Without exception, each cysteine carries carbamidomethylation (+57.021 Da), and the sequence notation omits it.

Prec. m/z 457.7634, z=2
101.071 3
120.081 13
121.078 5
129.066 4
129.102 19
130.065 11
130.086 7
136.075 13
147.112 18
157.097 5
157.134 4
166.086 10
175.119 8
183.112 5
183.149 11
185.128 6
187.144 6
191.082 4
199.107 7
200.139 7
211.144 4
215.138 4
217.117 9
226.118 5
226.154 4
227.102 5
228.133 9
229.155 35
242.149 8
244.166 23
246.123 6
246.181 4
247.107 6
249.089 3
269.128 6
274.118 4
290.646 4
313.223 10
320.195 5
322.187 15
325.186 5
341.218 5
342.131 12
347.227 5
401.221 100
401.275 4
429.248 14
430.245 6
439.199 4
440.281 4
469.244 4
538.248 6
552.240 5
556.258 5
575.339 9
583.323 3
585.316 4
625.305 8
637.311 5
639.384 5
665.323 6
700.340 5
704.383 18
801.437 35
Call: IPEDITVK
P(correct): 0.99
Modified residues: none
Calculated mass: 913.5120 Da
Explained intensity: 50%
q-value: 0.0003
Source protein: Large ribosomal subunit protein uL6c (LOC112288782, A9SYQ3)
Interpreted peaks: 401.22 y7++; 229.16 y2-NH3; 801.44 y7; 129.10 y1-H2O; 704.38 y6; 147.11 y1; 342.13 internal-PED; 183.15 a2; 575.34 y5; 130.09 y1-NH3; 199.11 internal-PE-CO; 187.14 internal-IT-CO; 227.10 internal-PE; 347.23 y3; 556.26 internal-PEDIT; 211.14 b2; 246.18 y2; 215.14 internal-IT

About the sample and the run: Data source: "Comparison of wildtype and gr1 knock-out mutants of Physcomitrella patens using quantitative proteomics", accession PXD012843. The sample was obtained from Physcomitrium patens. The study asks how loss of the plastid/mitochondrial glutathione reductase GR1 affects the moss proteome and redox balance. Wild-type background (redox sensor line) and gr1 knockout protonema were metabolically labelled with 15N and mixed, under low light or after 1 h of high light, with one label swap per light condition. Experimental condition: material: protonema; treatment: high light; time: 1 h; mixed genotypes: wild type background (plastid roGFP2 sensor line) and gr1 knockout. Proteolytic enzyme: trypsin. These are HCD spectra acquired on Q Exactive.